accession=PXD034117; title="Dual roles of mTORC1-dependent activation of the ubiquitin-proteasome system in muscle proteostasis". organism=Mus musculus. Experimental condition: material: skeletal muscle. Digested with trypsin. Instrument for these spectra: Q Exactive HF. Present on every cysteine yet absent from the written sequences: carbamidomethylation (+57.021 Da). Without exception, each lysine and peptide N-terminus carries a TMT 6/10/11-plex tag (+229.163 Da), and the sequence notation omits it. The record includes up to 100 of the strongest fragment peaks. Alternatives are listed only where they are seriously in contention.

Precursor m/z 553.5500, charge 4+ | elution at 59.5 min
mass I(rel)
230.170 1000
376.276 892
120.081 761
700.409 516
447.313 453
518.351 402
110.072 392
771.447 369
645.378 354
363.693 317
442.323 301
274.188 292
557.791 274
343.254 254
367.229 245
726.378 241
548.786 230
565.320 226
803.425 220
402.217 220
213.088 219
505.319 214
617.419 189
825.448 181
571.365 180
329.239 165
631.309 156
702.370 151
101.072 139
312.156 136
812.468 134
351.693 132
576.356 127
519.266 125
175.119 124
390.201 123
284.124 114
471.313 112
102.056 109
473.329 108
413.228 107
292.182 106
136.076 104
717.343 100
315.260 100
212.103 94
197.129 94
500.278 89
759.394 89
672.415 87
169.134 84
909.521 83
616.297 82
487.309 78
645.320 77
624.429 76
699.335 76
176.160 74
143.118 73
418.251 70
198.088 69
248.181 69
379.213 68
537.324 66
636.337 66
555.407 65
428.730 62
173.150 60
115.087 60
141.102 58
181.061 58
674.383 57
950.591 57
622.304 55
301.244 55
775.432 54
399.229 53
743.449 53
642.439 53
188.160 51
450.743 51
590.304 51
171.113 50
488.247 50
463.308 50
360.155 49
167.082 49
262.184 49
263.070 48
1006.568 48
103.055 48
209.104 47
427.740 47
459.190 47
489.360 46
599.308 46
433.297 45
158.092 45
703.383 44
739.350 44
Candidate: TSFHTPVDM(ox)FSVVAAK 90%
Elemental formula: C95[13C]8H161N21[15N]2O28S | Mass error: -4.6 ppm | Intensity explained: 42% | Bond coverage: 12 of 15 | From protein: Nebulin (Neb, A0A571BF58) | Position in protein: 1862-1877 | Neutral mass: 2210.171 Da | Stretches of unproven order: T1-S2, F10-V12
What each peak is: 110.072 is imm. H | 120.081 is imm. F | 230.170 is tag ion | 312.156 is internal-PVD | 351.693 is b(4) 2+ | 376.276 is y(1) | 402.217 is b(5) 2+ | 418.251 is b(2) | 447.313 is y(2) | 450.743 is b(6) 2+ | 459.190 is internal-PVDM(ox) | 500.278 is b(7) 2+ | 518.351 is y(3) | 537.324 is a(3) | 548.786 is b(8)-H2O 2+ | 557.791 is b(8) 2+ | 565.320 is b(3) | 617.419 is y(4) | 622.304 is b(9)-H2O 2+ | 631.309 is b(9) 2+ | 739.350 is b(11)-H2O 2+ | 775.432 is a(5) | 803.425 is b(5) | 950.591 is y(7)